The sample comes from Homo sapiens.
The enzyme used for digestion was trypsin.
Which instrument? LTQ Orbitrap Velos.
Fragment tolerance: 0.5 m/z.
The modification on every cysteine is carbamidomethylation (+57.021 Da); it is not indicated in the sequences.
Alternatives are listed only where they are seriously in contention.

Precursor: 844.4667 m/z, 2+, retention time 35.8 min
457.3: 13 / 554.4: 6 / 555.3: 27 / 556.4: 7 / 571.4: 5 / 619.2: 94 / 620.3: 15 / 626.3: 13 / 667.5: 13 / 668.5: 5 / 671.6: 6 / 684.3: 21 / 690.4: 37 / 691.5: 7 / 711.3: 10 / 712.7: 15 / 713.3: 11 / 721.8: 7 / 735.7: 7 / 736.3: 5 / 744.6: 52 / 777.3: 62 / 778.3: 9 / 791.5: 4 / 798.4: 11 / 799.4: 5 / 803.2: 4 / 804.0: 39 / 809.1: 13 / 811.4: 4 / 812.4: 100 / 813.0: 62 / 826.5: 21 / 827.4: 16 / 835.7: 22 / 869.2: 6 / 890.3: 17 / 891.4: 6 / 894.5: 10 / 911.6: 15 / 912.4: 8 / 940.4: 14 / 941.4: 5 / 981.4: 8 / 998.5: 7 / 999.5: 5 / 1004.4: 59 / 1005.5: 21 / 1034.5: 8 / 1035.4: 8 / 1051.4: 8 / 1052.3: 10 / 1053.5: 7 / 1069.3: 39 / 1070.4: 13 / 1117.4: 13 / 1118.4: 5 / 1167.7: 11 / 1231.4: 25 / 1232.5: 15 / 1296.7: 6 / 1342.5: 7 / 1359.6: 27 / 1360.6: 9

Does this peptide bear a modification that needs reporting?
Yes. Modification entry: oxidation on M13.

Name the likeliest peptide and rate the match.
SLKQNINLSAPIM(+15.99)SR
How sure: very strong

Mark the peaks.
| m/z | ion |
|---|---|
| 619.2 | y5 |
| 620.3 | y5 M+1 |
| 684.3 | b6 |
| 690.4 | y6 |
| 691.5 | y6 M+1 |
| 744.6 | y13^2 |
| 777.3 | y7 |
| 778.3 | y7 M+1 |
| 798.4 | b7 |
| 799.4 | b7 M+1 |
| 835.7 | p-H2O^2 |
| 890.3 | y8 |
| 891.4 | y8 M+1 |
| 894.5 | b8-NH3 |
| 911.6 | b8 |
| 912.4 | b8 M+1 |
| 981.4 | b9-NH3 |
| 998.5 | b9 |
| 999.5 | b9 M+1 |
| 1004.4 | y9 |
| 1005.5 | y9 M+1 |
| 1051.4 | b10-H2O |
| 1117.4 | y10 |
| 1118.4 | y10 M+1 |
| 1231.4 | y11 |
| 1232.5 | y11 M+1 |
| 1342.5 | y12-NH3 |
| 1359.6 | y12 |
| 1360.6 | y12 M+1 |

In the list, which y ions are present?
y5, y6, y7, y8, y9, y10, y11, y12 and y13.

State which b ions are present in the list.
b6, b7, b8 and b9.

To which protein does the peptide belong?
DNA replication licensing factor MCM6 (MCM6, Q14566), residues 515 to 529.

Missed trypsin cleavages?
1 (after K3).